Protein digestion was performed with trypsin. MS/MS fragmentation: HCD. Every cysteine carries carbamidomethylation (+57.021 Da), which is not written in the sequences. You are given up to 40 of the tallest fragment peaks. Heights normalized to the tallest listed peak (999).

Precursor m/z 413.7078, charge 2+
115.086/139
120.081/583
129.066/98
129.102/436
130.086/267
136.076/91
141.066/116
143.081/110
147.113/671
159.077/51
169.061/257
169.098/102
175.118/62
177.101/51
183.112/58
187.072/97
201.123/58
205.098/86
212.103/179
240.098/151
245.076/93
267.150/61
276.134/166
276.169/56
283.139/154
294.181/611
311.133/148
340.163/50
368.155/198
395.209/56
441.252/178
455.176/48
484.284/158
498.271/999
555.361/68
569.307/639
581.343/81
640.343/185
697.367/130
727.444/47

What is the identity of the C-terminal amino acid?
Lysine [K].

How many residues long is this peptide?
It has 8 residues.

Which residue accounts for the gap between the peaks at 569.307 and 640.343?
The peaks are 71.036 apart, matching alanine (A) with residue mass 71.037.

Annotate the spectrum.
115.086 = internal AA-CO | 120.081 = immonium F | 129.066 = internal GA | 129.102 = y1-H2O | 130.086 = y1-NH3 | 143.081 = internal AA | 147.113 = y1 | 159.077 = a2 | 169.061 = b2-H2O | 177.101 = internal GF-CO | 187.072 = b2 | 205.098 = internal GF | 240.098 = b3-H2O | 276.134 = internal AGF | 276.169 = y2-H2O | 294.181 = y2 | 311.133 = b4-H2O | 368.155 = b5-H2O | 441.252 = y3 | 498.271 = y4 | 569.307 = y5 | 640.343 = y6 | 697.367 = y7

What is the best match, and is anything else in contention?
EGAAGFFK
How sure: very strong, 99%
Competing matches: none